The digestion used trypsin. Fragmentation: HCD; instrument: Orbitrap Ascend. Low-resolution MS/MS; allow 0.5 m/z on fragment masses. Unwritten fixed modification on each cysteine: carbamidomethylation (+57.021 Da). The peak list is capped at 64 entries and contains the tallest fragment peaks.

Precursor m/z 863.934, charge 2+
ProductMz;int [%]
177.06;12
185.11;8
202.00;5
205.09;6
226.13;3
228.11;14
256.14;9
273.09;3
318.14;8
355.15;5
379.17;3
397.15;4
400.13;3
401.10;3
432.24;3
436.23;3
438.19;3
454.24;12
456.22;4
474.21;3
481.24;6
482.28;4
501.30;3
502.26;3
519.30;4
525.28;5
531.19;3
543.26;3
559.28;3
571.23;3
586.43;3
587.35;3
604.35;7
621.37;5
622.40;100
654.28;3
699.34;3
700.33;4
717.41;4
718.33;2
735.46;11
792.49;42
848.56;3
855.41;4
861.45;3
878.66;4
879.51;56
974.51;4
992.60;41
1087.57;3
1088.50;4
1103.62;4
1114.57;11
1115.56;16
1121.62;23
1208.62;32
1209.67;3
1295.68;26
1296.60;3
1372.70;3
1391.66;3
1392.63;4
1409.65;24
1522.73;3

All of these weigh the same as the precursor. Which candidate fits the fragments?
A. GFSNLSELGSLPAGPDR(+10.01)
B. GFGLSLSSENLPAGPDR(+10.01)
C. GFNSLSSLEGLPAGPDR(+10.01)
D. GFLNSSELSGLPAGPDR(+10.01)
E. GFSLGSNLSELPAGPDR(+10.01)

Answer: D

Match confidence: near certain
Peak annotations: y6 at 622.40, y9 at 879.51, y8 at 792.49, y10 at 992.60, y12 at 1208.62, y13 at 1295.68, y14 at 1409.65, y11 at 1121.62, y4 at 454.24, a2 at 177.06, y7 at 735.46, y1 at 185.11, b3 at 318.14, y6-H2O at 604.35, b2 at 205.09, y5 at 525.28, y14-NH3 at 1392.63, y3 at 397.15, y11-H2O at 1103.62, b11-NH3 at 1088.50, b5 at 519.30, b8 at 848.56, b11-H2O at 1087.57, y9-H2O at 861.45, y13 M+1 at 1296.60, y15 at 1522.73, y3-H2O at 379.17, y4-H2O at 436.23, b5-NH3 at 502.26, b4 at 432.24, y12 M+1 at 1209.67, y14-H2O at 1391.66, b5-H2O at 501.30